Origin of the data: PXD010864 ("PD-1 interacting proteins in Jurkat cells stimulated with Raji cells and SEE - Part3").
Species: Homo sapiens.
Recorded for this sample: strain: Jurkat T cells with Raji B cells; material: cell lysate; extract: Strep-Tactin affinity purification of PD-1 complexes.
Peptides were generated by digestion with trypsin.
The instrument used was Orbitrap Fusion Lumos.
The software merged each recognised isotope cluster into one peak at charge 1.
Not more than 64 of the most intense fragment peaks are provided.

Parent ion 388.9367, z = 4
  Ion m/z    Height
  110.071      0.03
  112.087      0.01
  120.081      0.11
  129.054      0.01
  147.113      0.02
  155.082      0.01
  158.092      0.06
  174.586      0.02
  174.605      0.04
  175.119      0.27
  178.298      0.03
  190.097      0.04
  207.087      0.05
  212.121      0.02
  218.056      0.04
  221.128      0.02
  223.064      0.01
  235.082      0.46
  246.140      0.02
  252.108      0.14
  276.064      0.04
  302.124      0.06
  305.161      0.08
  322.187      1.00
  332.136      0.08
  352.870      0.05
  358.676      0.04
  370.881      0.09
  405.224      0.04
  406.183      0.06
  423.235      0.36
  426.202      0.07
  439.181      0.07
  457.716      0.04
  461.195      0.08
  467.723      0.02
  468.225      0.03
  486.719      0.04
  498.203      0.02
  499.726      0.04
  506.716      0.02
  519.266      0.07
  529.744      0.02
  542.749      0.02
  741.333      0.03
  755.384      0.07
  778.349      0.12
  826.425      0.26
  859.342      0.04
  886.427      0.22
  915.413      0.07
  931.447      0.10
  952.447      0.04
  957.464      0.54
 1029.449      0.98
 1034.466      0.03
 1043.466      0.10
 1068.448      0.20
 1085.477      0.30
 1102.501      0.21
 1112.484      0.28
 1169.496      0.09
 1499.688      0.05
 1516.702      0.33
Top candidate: NHPGLLLMDTTFR with a calcium ion in place of two protons (+37.947 Da) (unlocalised), 90%
Protein: Pyruvate carboxylase, mitochondrial (PC, P11498); Protein positions: 559-571; Protein's organism: Homo sapiens
Fragment matches:
110.07  immonium H
112.09  immonium R-NH3
120.08  immonium F
155.08  int PG
158.09  y1-NH3
175.12  y1
212.12  y3²⁺
235.08  b2-NH3
252.11  b2
305.16  y2-NH3
322.19  y2
332.14  b3-NH3
405.22  y3-H2O
406.18  b4
423.24  y3
461.20  y7²⁺
506.72  b9-NH3²⁺
519.27  b5
1029.45  b9
1034.47  y8
1112.48  b10-H2O